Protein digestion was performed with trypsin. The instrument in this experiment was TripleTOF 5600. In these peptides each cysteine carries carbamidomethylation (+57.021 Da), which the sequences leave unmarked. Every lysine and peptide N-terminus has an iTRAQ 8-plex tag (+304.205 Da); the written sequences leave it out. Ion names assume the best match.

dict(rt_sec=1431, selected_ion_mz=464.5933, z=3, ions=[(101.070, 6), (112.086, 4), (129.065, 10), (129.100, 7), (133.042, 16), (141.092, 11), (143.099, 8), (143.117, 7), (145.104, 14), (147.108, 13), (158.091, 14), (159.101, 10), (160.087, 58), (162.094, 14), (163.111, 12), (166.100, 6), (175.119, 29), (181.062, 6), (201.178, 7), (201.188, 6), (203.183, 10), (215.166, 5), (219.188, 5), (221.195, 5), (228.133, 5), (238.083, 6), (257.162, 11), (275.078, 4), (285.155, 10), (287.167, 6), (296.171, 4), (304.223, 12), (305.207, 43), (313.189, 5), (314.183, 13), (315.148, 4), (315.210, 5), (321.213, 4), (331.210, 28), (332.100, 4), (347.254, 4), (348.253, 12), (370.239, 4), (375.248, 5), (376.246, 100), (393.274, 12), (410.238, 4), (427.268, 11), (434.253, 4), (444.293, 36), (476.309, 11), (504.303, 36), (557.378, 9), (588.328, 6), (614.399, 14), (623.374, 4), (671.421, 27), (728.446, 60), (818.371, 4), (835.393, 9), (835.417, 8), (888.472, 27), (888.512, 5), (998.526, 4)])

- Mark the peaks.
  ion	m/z
Q immonium	101.07
R-NH3 immonium	112.09
C(cam) immonium	133.04
y1-NH3	158.09
y1	175.12
int(GGL)	228.13
y2-NH3	257.16
int(GGGL)	285.16
y3-NH3	314.18
y3	331.21
int(CGGG)	332.10
a1	348.25
b1	376.25
y4-NH3	427.27
y4	444.29
a2	476.31
b2	504.30
y5	557.38
y6	614.40
y7	671.42
y8	728.45
b6-NH3	818.37
b6	835.39
y9	888.47

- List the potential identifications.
  AQCGGGLLGVR 99%